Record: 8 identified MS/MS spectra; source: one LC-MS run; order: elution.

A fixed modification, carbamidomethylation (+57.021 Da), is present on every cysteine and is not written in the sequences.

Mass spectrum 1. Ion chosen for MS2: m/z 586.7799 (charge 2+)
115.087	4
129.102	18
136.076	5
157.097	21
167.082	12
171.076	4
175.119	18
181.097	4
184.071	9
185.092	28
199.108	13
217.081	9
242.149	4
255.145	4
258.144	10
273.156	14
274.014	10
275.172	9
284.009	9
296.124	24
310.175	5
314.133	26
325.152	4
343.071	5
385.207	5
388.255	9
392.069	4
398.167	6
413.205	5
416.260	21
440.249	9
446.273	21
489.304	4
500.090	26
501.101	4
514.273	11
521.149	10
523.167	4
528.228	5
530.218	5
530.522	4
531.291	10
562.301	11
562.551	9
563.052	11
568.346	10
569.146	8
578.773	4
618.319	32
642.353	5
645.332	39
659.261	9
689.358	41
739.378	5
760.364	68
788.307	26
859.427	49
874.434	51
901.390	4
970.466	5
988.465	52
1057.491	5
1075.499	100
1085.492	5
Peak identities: 175.119 y1; 416.260 y3; 531.291 y4; 645.332 y5; 760.364 y6; 859.427 y7; 988.465 y8; 1075.499 y9; 185.092 b2; 314.133 b3; 413.205 b4; 528.228 b5; 970.466 y8-H2O; 1057.491 y9-H2O; 167.082 b2-H2O; 296.124 b3-H2O; 157.097 a2; 385.207 a4; 217.081 int SE; 242.149 int QL
Best match: PSEVDNDQLR
Reliability: firm, 99%
Also possible: nothing close
Chemical formula: C47H77N15O20 | Error: -1.4 ppm | From protein: Histone-lysine N-methyltransferase SETMAR (SETMAR, Q53H47) | Organism: Homo sapiens

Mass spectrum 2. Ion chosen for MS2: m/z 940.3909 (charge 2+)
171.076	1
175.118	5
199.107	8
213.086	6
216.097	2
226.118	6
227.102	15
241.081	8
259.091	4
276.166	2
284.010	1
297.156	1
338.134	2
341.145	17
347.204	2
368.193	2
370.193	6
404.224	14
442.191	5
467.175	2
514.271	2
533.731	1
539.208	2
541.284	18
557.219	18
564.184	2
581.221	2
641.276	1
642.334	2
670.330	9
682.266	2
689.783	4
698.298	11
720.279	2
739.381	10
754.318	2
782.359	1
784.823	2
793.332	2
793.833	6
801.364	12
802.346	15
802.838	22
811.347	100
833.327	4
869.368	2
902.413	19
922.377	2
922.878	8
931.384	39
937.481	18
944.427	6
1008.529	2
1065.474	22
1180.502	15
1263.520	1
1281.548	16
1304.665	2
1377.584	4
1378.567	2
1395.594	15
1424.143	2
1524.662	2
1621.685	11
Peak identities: 175.118 y1; 276.166 y2; 347.204 y3; 404.224 y4; 541.284 y5; 670.330 y6; 801.364 y7; 902.413 y8; 1065.474 y9; 1180.502 y10; 1281.548 y11; 641.276 y11^2; 1395.594 y12; 698.298 y12^2; 1621.685 y14; 811.347 y14^2; 259.091 b2; 1377.584 y12-H2O; 1378.567 y12-NH3; 689.783 y12-NH3^2; 802.346 y14-H2O^2; 802.838 y14-NH3^2; 241.081 b2-H2O; 338.134 b3-H2O; 467.175 b4-H2O; 581.221 b5-H2O; 682.266 b6-H2O; 931.384 prec-H2O^2; 199.107 int PE-CO; 213.086 int DP; 216.097 int NT; 227.102 int PE; 341.145 int PEN; 442.191 int PENT; 557.219 int PENTD; 720.279 int PENTDY
Best match: (+42.01)-TDPENTDYTMEHGATR
Reliability: firm, 99%
Also possible: nothing close
Chemical formula: C76H114N22O32S | Error: -0.9 ppm | From protein: Splicing factor YJU2 (YJU2, Q9BW85) | Organism: Homo sapiens

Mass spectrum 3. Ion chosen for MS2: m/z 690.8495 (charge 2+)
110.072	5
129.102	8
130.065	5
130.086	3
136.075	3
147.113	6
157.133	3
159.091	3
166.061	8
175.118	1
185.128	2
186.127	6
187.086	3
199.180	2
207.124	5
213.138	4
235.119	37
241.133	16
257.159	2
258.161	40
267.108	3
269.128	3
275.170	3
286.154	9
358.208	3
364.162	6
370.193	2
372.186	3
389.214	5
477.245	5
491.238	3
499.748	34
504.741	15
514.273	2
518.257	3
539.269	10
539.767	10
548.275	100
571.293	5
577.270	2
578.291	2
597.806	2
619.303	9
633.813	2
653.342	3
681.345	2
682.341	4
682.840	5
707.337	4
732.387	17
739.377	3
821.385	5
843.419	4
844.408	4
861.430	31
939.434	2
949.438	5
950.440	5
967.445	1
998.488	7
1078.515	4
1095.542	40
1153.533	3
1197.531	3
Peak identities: 147.113 y1; 275.170 y2; 389.214 y3; 518.257 y4; 619.303 y5; 732.387 y6; 861.430 y7; 998.488 y8; 499.748 y8^2; 1095.542 y9; 548.275 y9^2; 597.806 y10^2; 286.154 b2; 129.102 y1-H2O; 130.086 y1-NH3; 257.159 y2-H2O; 372.186 y3-NH3; 843.419 y7-H2O; 844.408 y7-NH3; 491.238 y8-NH3^2; 1078.515 y9-NH3; 539.269 y9-H2O^2; 539.767 y9-NH3^2; 258.161 a2; 682.341 prec-NH3^2; 207.124 int PH-CO; 235.119 int PH; 267.108 int HE; 364.162 int PHE; 477.245 int PHEL; 578.291 int PHELT; 707.337 int PHELTE; 110.072 Imm-H; 159.091 Imm-W; 682.840 prec-NH3^2 M+1
Best match: WVPHELTENQK
Reliability: firm, 99%
Also possible: nothing close
Chemical formula: C62H93N17O19 | Error: +0.8 ppm | From protein: Histone-lysine N-methyltransferase SETMAR (SETMAR, Q53H47) | Organism: Homo sapiens

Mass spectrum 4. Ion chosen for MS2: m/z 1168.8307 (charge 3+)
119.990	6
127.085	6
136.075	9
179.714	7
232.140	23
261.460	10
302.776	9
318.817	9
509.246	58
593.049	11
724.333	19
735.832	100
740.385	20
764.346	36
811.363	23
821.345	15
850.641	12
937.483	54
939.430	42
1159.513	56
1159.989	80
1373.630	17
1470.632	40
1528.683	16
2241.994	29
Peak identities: 232.140 y2; 509.246 y5; 724.333 y7; 811.363 y8; 939.430 y9; 1373.630 y13; 1470.632 y14; 735.832 y14^2; 764.346 y15^2; 1159.513 y23^2; 136.075 Imm-Y
Best match: QGGYSQSNYNSPGSGQNYSGPPSSYQSSQGGYGR with an M+1 precursor
Reliability: good, 90%
Also possible: nothing close
Chemical formula: C146H207N45O57 | From protein: Interleukin enhancer-binding factor 3 (ILF3, Q12906) | Organism: Homo sapiens

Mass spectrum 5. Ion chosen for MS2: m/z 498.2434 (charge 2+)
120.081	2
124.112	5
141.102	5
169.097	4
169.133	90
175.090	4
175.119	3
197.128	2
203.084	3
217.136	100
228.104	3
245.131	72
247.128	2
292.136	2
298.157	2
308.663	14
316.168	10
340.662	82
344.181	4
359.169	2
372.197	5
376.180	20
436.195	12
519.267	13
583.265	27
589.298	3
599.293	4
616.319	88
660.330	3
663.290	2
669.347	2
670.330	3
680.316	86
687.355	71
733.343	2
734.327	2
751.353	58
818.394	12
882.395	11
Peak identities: 175.119 y1; 436.195 y3; 583.265 y4; 292.136 y4^2; 680.316 y5; 340.662 y5^2; 751.353 y6; 376.180 y6^2; 882.395 y7; 245.131 b2; 316.168 b3; 372.197 y3-CH4SO; 519.267 y4-CH4SO; 616.319 y5-CH4SO; 663.290 y5-NH3; 308.663 y5-CH4SO^2; 687.355 y6-CH4SO; 734.327 y6-NH3; 344.181 y6-CH4SO^2; 818.394 y7-CH4SO; 298.157 b3-H2O; 217.136 a2; 141.102 int AP-CO; 169.097 int AP; 175.090 int MA-CO; 203.084 int MA; 359.169 int PFN; 120.081 Imm-F
Best match: LMAPFNM(+15.99)R
Reliability: firm, 99%
Also possible: nothing close
Chemical formula: C43H70N12O11S2 | Error: -0.6 ppm | From protein: Splicing factor YJU2 (YJU2, Q9BW85) | Organism: Homo sapiens

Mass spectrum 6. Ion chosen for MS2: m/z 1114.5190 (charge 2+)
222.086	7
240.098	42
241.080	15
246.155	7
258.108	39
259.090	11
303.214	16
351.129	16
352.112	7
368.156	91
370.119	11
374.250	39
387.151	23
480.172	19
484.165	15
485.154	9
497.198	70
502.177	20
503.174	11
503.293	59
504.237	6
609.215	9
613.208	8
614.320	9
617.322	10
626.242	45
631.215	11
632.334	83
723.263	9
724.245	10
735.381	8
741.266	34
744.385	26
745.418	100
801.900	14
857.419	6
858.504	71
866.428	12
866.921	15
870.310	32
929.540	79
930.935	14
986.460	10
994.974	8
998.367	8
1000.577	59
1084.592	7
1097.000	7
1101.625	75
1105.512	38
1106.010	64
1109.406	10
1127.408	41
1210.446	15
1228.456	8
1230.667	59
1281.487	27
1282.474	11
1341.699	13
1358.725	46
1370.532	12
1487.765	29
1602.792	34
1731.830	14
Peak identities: 303.214 y2; 374.250 y3; 503.293 y4; 632.334 y5; 745.418 y6; 858.504 y7; 929.540 y8; 1000.577 y9; 1101.625 y10; 1230.667 y11; 1358.725 y12; 1487.765 y13; 744.385 y13^2; 1602.792 y14; 801.900 y14^2; 1731.830 y15; 866.428 y15^2; 930.935 y16^2; 994.974 y17^2; 240.098 b2; 368.156 b3; 497.198 b4; 626.242 b5; 741.266 b6; 870.310 b7; 998.367 b8; 1127.408 b9; 1228.456 b10; 1370.532 b12; 614.320 y5-H2O; 1084.592 y10-NH3; 1341.699 y12-NH3; 735.381 y13-H2O^2; 857.419 y15-H2O^2; 986.460 y17-NH3^2; 222.086 b2-H2O; 351.129 b3-NH3; 480.172 b4-NH3; 609.215 b5-NH3; 723.263 b6-H2O; 724.245 b6-NH3; 1109.406 b9-H2O; 1210.446 b10-H2O; 1281.487 b11-H2O; 1282.474 b11-NH3; 1105.512 prec-H2O^2; 1106.010 prec-NH3^2; 241.080 int EE-H2O; 258.108 int QE; 259.090 int EE; 387.151 int QEE; 502.177 int QEED
Best match: (-17.03)-QQQEEDEQETAALLEEARK
Reliability: firm, 99%
Also possible: nothing close
Chemical formula: C91H146N26O39 | Error: -0.3 ppm | From protein: Splicing factor YJU2 (YJU2, Q9BW85) | Organism: Homo sapiens

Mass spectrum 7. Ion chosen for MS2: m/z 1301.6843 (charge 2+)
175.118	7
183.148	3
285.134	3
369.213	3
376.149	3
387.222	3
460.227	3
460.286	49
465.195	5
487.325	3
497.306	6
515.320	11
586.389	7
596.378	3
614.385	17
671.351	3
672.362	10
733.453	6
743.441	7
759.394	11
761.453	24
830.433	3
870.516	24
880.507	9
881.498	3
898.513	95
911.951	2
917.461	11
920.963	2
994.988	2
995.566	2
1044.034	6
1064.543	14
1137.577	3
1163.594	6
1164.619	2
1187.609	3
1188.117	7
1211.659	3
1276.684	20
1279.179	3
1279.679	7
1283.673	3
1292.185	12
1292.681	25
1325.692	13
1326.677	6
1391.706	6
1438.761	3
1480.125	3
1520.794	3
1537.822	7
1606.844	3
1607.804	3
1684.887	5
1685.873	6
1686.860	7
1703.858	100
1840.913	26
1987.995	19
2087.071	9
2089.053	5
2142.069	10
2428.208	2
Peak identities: 175.118 y1; 460.286 y4; 672.362 y6; 759.394 y7; 830.433 y8; 917.461 y9; 1064.543 y10; 1163.594 y11; 1276.684 y12; 1391.706 y13; 1703.858 y16; 1840.913 y17; 920.963 y17^2; 1987.995 y18; 2087.071 y19; 1044.034 y19^2; 1187.609 y22^2; 515.320 b5; 614.385 b6; 761.453 b7; 898.513 b8; 995.566 b9; 1325.692 b12; 1438.761 b13; 1537.822 b14; 1684.887 b15; 2142.069 b20; 1685.873 y16-H2O; 1686.860 y16-NH3; 911.951 y17-H2O^2; 497.306 b5-H2O; 596.378 b6-H2O; 743.441 b7-H2O; 880.507 b8-H2O; 881.498 b8-NH3; 1520.794 b14-NH3; 487.325 a5; 586.389 a6; 733.453 a7; 870.516 a8; 1292.185 prec-H2O^2; 1292.681 prec-NH3^2; 285.134 int FH; 387.222 int VTSV; 1188.117 y22^2 M+1
Best match: KVTSVVFHPSQDLVFSASPDATIR with an M+1 precursor
Reliability: good, 90%
Also possible: nothing close
Chemical formula: C117H185N31O36 | From protein: Pre-mRNA-processing factor 19 (PRPF19, Q9UMS4) | Organism: Homo sapiens

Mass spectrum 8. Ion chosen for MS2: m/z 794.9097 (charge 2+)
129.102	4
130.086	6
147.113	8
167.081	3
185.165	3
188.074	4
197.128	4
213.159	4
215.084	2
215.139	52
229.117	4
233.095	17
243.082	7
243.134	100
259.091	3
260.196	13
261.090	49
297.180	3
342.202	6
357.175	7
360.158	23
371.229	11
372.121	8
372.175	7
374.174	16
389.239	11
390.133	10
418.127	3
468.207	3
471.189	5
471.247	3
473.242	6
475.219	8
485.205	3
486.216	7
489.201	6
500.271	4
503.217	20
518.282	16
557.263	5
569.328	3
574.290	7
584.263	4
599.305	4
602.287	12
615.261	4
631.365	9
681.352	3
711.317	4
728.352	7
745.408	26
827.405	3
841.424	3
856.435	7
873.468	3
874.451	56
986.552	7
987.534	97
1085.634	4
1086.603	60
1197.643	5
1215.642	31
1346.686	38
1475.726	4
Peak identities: 147.113 y1; 260.196 y2; 389.239 y3; 518.282 y4; 631.365 y5; 745.408 y6; 874.451 y7; 987.534 y8; 1086.603 y9; 1215.642 y10; 1346.686 y11; 1475.726 y12; 243.134 b2; 374.174 b3; 503.217 b4; 602.287 b5; 129.102 y1-H2O; 130.086 y1-NH3; 371.229 y3-H2O; 500.271 y4-H2O; 856.435 y7-H2O; 1197.643 y10-H2O; 485.205 b4-H2O; 215.139 a2; 475.219 a4; 574.290 a5; 185.165 int VL-CO; 213.159 int VL; 229.117 int EV; 233.095 int EM-CO; 259.091 int Q(+0.98)E; 261.090 int EM; 342.202 int EVL; 357.175 int LEN; 360.158 int MEV; 372.121 int EME-H2O; 372.175 int LQ(+0.98)E; 390.133 int EME; 471.247 int EVLE; 473.242 int MEVL; 486.216 int ENLQ(+0.98); 489.201 int EMEV
Best match: LEMEVLENLQ(+0.98)ELK
Reliability: firm, 99%
Also possible: nothing close
Chemical formula: C69H117N15O25S | Error: -1.1 ppm | From protein: Splicing factor YJU2 (YJU2, Q9BW85) | Organism: Homo sapiens

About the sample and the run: The sample is from Homo sapiens. Proteolysis was carried out with trypsin. Peptides were fragmented with HCD.